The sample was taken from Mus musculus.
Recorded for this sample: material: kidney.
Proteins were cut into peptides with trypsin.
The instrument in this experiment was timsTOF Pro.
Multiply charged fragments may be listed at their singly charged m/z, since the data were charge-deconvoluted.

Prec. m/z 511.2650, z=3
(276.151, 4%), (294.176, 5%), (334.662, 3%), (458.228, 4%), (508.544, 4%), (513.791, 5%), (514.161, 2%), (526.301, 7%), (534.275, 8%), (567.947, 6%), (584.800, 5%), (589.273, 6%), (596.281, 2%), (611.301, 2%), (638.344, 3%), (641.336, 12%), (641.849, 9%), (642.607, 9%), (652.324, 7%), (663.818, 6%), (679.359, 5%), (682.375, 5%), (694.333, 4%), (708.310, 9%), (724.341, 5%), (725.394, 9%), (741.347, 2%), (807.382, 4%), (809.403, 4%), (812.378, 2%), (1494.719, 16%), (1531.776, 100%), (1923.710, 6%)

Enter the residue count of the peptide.
12 amino acid residues.

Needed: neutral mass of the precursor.
1530.773 Da, from (m/z − 1.00728) × 3.

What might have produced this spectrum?
SYK(hib)ENVAQLHEK, good

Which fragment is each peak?
y2 (276.151) | y4 (526.301) | y9++ (534.275) | y10++ (641.336) | b5 (708.310) | y6 (725.394) | b6 (807.382)

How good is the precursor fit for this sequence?
Calculated m/z: 511.2632; error: +3.5 ppm.

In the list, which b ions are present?
b5 and b6.